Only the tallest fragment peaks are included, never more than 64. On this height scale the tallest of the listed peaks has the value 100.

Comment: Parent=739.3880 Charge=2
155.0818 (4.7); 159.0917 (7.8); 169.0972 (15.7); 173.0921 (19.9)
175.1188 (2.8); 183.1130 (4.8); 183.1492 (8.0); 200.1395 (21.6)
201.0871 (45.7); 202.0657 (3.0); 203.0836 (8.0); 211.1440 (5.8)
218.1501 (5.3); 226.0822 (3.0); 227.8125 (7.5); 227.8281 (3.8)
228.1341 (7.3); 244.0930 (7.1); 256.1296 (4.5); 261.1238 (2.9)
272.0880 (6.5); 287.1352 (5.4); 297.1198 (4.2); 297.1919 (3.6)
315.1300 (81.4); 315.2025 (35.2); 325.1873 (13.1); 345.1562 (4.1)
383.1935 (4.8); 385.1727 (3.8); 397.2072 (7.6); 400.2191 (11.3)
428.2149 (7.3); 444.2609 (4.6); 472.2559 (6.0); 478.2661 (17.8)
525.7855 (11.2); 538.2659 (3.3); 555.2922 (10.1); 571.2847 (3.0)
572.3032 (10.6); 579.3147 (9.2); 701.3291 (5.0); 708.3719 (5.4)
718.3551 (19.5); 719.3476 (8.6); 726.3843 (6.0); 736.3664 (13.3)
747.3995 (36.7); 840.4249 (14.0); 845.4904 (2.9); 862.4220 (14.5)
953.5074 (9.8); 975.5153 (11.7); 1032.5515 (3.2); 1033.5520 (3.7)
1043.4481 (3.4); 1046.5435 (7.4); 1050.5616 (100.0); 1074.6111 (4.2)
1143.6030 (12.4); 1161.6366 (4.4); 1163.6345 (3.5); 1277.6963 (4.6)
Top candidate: AENLPLNFTYPAK
Match probability: 99%
PTMs: none
Calculated monoisotopic mass: 1476.7613 Da
Error: +0.1 ppm
Matched intensity: 68%
Backbone bonds with an ion: 10 of 12
Precursor neutral mass: 1476.761 Da
Marked peaks:
155.0818 (4.7) none; 159.0917 (7.8) none; 169.0972 (15.7) internal PA; 173.0921 (19.9) a2
175.1188 (2.8) none; 183.1130 (4.8) none; 183.1492 (8.0) internal LP-CO; 200.1395 (21.6) y2-H2O
201.0871 (45.7) b2; 202.0657 (3.0) none; 203.0836 (8.0) none; 211.1440 (5.8) internal LP
218.1501 (5.3) y2; 226.0822 (3.0) internal EN-H2O; 227.8125 (7.5) none; 227.8281 (3.8) none
228.1341 (7.3) internal NL; 244.0930 (7.1) internal EN; 256.1296 (4.5) none; 261.1238 (2.9) internal YP
272.0880 (6.5) none; 287.1352 (5.4) a3; 297.1198 (4.2) b3-H2O; 297.1919 (3.6) y3-H2O
315.1300 (81.4) b3; 315.2025 (35.2) y3; 325.1873 (13.1) internal NLP; 345.1562 (4.1) none
383.1935 (4.8) none; 385.1727 (3.8) none; 397.2072 (7.6) none; 400.2191 (11.3) a4
428.2149 (7.3) b4; 444.2609 (4.6) none; 472.2559 (6.0) internal PLNF; 478.2661 (17.8) y4
525.7855 (11.2) y9²⁺; 538.2659 (3.3) none; 555.2922 (10.1) none; 571.2847 (3.0) none
572.3032 (10.6) none; 579.3147 (9.2) y5; 701.3291 (5.0) none; 708.3719 (5.4) y6-H2O
718.3551 (19.5) none; 719.3476 (8.6) none; 726.3843 (6.0) y6; 736.3664 (13.3) internal PLNFTY
747.3995 (36.7) none; 840.4249 (14.0) y7; 845.4904 (2.9) none; 862.4220 (14.5) none
953.5074 (9.8) y8; 975.5153 (11.7) none; 1032.5515 (3.2) y9-H2O; 1033.5520 (3.7) y9-H2O isotope
1043.4481 (3.4) none; 1046.5435 (7.4) none; 1050.5616 (100.0) y9; 1074.6111 (4.2) none
1143.6030 (12.4) none; 1161.6366 (4.4) none; 1163.6345 (3.5) none; 1277.6963 (4.6) y11

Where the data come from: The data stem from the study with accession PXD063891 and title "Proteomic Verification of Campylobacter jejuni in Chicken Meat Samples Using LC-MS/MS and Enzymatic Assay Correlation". Derived from Campylobacter jejuni. Protein digestion was performed with trypsin. Instrument | Orbitrap Exploris 240.